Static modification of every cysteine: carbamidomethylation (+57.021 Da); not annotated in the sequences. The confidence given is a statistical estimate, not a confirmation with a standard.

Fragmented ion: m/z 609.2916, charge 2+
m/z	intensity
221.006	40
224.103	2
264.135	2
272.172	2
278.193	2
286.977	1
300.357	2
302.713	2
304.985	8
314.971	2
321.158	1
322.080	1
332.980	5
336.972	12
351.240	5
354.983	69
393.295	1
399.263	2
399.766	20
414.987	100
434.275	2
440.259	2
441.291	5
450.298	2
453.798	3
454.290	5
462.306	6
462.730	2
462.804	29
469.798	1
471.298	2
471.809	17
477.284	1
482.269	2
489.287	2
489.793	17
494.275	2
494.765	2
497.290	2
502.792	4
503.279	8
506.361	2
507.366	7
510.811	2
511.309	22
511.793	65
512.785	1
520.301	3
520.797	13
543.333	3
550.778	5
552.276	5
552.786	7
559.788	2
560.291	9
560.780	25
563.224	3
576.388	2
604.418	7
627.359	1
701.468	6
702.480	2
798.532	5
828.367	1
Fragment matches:
y4: 507.366
y5 +P: 604.418
y5²⁺: 302.713
y6 +P: 701.468
y6²⁺: 351.240
y7 +P: 798.532
y7²⁺: 399.766
y8-H3PO4²⁺: 434.275
y9-H3PO4²⁺: 469.798
b3-H3PO4: 322.080
Plausible peptides:
1. T(+79.97)AS(+79.97)PPPPPK(+4.03)R(+6.02) (confidence 0.90)
Calculated mass: 1216.5652 Da; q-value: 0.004; Protein's organism: Homo sapiens; Order taken from the database: T1-S3, P7-R10

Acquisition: The sample was prepared from Homo sapiens. Protein digestion was performed with trypsin. These are HCD spectra acquired on Q Exactive HF-X.